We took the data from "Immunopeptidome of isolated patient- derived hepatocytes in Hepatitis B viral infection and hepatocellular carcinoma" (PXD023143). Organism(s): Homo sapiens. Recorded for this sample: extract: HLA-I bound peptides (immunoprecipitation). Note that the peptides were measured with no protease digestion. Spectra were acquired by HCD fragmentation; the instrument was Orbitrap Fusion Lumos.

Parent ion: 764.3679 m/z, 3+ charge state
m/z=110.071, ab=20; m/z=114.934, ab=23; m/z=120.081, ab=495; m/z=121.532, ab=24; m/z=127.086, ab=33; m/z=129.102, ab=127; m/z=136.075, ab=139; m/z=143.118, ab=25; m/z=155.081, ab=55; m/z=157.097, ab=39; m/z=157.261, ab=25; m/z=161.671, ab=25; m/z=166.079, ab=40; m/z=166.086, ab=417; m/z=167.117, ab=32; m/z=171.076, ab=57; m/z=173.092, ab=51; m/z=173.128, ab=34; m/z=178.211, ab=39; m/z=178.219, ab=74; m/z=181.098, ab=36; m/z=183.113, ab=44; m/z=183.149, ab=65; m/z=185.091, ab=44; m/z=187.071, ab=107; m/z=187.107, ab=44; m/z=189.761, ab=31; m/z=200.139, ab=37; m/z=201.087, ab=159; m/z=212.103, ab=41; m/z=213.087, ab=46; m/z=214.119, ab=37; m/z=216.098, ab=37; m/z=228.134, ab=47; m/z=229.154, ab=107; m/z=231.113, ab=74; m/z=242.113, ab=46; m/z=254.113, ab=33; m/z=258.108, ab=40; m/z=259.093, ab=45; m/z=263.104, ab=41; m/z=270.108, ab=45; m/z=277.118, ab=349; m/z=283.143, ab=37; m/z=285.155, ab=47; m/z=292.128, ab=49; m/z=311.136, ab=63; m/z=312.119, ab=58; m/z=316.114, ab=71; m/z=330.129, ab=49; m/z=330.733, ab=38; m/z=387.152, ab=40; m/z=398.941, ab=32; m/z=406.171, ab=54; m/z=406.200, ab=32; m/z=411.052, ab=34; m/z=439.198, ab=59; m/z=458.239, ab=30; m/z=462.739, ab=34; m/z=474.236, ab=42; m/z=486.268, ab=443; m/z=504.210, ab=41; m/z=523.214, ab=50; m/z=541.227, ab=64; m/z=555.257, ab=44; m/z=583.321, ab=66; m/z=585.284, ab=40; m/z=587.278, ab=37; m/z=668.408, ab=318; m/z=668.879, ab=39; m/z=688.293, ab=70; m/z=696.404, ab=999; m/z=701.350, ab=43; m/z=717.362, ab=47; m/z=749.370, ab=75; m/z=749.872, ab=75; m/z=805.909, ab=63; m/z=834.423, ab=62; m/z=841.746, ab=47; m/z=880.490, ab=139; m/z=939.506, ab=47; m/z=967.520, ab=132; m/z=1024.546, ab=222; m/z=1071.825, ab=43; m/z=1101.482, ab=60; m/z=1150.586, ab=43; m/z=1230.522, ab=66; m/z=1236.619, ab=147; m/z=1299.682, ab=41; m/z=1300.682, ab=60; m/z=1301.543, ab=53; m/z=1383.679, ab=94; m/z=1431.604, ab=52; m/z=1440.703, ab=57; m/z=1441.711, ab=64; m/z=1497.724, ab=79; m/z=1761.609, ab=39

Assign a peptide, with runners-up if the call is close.
RSLEPLPSSGPDFGGLGEEAEF
Match confidence: 99%

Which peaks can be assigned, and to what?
{"imm F": 120.081, "internal GP-CO": 127.086, "internal GP": 155.081, "internal PS-CO": 157.097, "y(1)": 166.086, "internal EA-CO": 173.092, "internal PS": 185.091, "internal GE": 187.071, "internal EA": 201.087, "internal PD": 213.087, "internal GGL": 228.134, "internal SGP": 242.113, "internal EE": 259.093, "internal DF": 263.104, "internal GPD": 270.108, "y(2)-H2O": 277.118, "internal GGLG": 285.155, "internal EEA-H2O": 312.119, "internal GEE": 316.114, "internal EEA": 330.129, "internal GEEA": 387.152, "b(4)": 486.268, "internal PSSGPD": 541.227, "b(5)": 583.321, "internal PDFGGL": 587.278, "a(6)": 668.408, "b(6)": 696.404, "b(15)++": 749.370, "b(15)++ M+1": 749.872, "b(16)++": 805.909, "b(17)++": 834.423, "b(8)": 880.490, "b(9)": 967.520, "b(10)": 1024.546, "b(12)": 1236.619, "b(13)": 1383.679, "b(14)": 1440.703, "b(14) M+1": 1441.711, "b(15)": 1497.724}

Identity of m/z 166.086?
The annotation at m/z 166.086 is y(1), which stands for the last residue (F), charge 1+.

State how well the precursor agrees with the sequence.
The computed m/z is 764.3657; the error is therefore +2.8 ppm.

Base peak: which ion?
m/z 696.404 is assigned as b(6), that is, the first 6 residues (RSLEPL), charge 1+.